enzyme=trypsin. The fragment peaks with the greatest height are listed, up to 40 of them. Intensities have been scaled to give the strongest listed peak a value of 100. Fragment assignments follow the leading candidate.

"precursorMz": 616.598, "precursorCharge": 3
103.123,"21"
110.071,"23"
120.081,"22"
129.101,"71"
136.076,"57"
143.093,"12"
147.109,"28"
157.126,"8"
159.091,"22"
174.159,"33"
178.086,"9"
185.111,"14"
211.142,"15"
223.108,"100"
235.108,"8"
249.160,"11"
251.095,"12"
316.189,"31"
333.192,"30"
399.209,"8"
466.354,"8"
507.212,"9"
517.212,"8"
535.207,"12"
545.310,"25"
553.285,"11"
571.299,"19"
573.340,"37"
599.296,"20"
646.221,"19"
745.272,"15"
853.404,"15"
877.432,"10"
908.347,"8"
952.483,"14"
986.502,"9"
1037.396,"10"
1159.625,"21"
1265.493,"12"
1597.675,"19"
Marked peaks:
333.192,y2 +WK
853.404,y6
952.483,y7 +V
1597.675,y12
129.101,y1-H2O
223.108,a2
110.071,imm H
136.076,imm Y
159.091,imm W
Plausible peptides:
1. SYDDDYHVYEIDWK - 85%
Calculated monoisotopic mass: 1846.7686 Da | Bond coverage: 4 of 13 | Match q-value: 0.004 | Peptide ends: one end was not made by the enzyme | Order taken from the database: S1-Y2, D3-H7, Y9-D12, W13-K14